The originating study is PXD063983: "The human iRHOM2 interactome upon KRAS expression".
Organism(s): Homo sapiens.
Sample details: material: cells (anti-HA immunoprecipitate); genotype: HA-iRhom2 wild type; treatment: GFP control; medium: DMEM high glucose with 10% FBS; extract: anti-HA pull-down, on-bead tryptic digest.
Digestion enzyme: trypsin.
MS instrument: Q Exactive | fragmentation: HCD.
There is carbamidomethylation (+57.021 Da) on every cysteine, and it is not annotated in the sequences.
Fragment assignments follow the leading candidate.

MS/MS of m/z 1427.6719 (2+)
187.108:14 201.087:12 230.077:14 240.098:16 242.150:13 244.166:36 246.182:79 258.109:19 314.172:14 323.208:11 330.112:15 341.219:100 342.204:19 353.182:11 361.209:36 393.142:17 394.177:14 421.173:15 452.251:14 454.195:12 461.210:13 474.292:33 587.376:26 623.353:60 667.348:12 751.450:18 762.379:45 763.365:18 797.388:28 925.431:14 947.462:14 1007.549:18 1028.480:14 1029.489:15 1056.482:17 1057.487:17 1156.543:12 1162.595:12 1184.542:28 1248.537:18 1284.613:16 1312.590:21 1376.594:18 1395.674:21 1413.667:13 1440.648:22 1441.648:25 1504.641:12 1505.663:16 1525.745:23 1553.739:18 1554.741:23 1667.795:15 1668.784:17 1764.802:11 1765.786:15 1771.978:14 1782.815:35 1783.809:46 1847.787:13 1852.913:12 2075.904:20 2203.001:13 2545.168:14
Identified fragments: y2 +VK 246.182, y3 +D 361.209, y4 +L 474.292, y5 +L 587.376, y8 +YEQ 1007.549, b10 1248.537, b11 +Q 1376.594, b12 +Q 1504.641, b15 +LN[+0.9840]D 1847.787, b9-CH4SO 1056.482, b10-CH4SO 1184.542, b11-CH4SO 1312.590, b12-CH4SO 1440.648, b13-CH4SO 1553.739, b17-CH4SO 2075.904, b21-CH4SO 2545.168, p-CH4SO++ 1395.674, b9-CH4SO isotope 1057.487, b12-CH4SO isotope 1441.648, b13-CH4SO isotope 1554.741
Best hit: EMAEIRDQM[+15.9949]QQQLN[+0.9840]DYEQLLDVK
Probability correct: 50%
Next best: EM[+15.9949]AEIRDQMQQQLN[+0.9840]DYEQLLDVK - 35%
From protein: Lamin-B1 (LMNB1, P20700) | Position in protein: 345-367 | Precursor neutral mass: 2853.329 Da